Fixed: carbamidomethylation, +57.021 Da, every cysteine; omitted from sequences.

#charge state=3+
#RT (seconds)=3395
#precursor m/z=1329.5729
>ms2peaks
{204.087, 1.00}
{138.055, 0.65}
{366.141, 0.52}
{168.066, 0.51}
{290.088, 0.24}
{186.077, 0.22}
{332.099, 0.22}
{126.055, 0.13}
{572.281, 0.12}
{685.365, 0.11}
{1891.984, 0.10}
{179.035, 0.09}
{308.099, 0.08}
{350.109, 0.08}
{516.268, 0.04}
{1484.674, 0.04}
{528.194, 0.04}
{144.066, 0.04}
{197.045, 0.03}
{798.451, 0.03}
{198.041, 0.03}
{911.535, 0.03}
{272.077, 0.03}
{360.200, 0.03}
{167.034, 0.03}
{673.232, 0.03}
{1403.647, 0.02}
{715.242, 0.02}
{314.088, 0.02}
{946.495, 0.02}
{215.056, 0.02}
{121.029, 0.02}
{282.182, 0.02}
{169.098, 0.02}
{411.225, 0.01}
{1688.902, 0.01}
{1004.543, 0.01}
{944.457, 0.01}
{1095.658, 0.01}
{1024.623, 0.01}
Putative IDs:
* YTGNASALLILPDQGR with an N-glycan of about 2296 Da, composition not settled, taking the precursor as the M+2 isotope peak, fairly high, 90%
Measured neutral mass: 3985.697 Da
Fragment annotation: 138.06 -> HexNAc fragment oxonium, 144.07 -> HexNAc fragment oxonium, 168.07 -> HexNAc-2H2O oxonium, 186.08 -> HexNAc-H2O oxonium, 204.09 -> HexNAc oxonium, 360.20 -> y3, 366.14 -> HexHexNAc oxonium, 528.19 -> Hex2HexNAc oxonium, 572.28 -> y5, 685.37 -> y6, 798.45 -> y7, 911.54 -> y8, 946.50 -> Y1^2, 1004.54 -> b10, 1024.62 -> y9, 1095.66 -> y10, 1688.90 -> Y0, 1891.98 -> Y1

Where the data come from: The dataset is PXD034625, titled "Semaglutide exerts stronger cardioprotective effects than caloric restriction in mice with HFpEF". Source organism: Mus musculus. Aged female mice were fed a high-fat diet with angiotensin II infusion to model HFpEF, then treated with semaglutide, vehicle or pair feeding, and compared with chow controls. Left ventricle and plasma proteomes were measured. Recorded for this sample: material: blood plasma. Cleavage enzyme: trypsin. Which fragmentation method? HCD.